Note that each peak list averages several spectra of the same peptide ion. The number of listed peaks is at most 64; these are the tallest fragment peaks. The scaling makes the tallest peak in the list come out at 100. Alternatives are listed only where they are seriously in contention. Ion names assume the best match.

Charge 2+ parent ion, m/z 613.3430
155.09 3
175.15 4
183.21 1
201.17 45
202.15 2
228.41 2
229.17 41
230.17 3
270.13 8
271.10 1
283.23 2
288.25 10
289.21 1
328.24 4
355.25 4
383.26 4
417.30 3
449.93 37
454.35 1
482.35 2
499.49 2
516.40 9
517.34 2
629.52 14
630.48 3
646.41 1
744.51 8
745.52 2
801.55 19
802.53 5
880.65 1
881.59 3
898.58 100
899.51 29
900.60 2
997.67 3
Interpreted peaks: y1 +R 175.15, y2 +L 288.25, y3 +E 417.30, y4 +V 516.40, y5 +I 629.52, y6 +D 744.51, y7 +G 801.55, y8 +P 898.58, y8^2 449.93, y9 +V 997.67, b2 +DL 229.17, b3 +V 328.24, b5 +PG 482.35, y2-H2O 270.13, y8-NH3 881.59, a2 201.17, y4 isotope 517.34, y5 isotope 630.48, y6 isotope 745.52, y7 isotope 802.53, y8 isotope 899.51
Interpretation: DLVPGDIVELR, probability 99%
Modifications: none | Molecular formula: C54H92N14O18 | Bond coverage: 9 of 10 | Order taken from the database: D1-L2

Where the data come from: Source species: Zea mays. Precursor fragmentation: HCD. Fragment tolerance: 0.5 m/z.